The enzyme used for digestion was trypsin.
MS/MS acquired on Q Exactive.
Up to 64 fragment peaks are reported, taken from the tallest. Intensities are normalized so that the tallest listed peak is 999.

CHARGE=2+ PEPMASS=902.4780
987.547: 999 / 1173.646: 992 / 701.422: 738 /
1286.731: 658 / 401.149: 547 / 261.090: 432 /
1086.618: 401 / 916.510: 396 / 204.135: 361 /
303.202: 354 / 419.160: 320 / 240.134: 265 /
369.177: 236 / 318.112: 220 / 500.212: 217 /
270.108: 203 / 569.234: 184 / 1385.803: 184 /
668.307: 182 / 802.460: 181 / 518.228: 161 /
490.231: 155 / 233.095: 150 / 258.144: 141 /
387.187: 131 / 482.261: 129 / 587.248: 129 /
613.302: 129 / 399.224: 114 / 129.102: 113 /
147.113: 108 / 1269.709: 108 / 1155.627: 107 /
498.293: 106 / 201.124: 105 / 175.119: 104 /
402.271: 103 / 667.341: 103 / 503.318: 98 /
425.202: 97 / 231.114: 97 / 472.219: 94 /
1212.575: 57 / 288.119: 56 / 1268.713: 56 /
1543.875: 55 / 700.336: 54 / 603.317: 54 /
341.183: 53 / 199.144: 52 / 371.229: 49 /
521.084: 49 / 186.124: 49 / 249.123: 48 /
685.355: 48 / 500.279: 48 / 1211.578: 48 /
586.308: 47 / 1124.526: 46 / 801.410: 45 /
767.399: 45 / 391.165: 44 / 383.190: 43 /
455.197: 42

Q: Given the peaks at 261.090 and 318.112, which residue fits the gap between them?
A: Peak-to-peak difference 57.022; matches glycine (G), residue mass 57.021.

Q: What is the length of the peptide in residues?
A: 18 residues in total.

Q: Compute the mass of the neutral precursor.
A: Computed: 1802.941 Da. Method: (m/z − 1.00728) × 2.

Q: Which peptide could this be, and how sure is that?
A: MEGTVLSVANTPTTVVGK - firm

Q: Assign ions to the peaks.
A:
ion	m/z
y(1)-H2O	129.102
y(1)	147.113
y(2)-H2O	186.124
internal VV	199.144
internal TV	201.124
y(2)	204.135
a(2)	233.095
internal GTV-H2O	240.134
internal GTV	258.144
b(2)	261.090
internal EGT-H2O	270.108
internal EGT	288.119
y(3)	303.202
b(3)	318.112
internal GTVL	371.229
internal EGTV	387.187
a(4)	391.165
internal PTTV	399.224
b(4)-H2O	401.149
y(4)	402.271
b(4)	419.160
a(5)	490.231
internal PTTVV	498.293
b(5)-H2O	500.212
y(5)	503.318
b(5)	518.228
b(6)-H2O	613.302
b(7)-H2O	700.336
y(7)	701.422
y(8)	802.460
y(9)	916.510
y(10)	987.547
y(11)	1086.618
y(12)-H2O	1155.627
y(12)	1173.646
y(13)-H2O	1268.713
y(13)-NH3	1269.709
y(13)	1286.731
y(14)	1385.803
y(16)	1543.875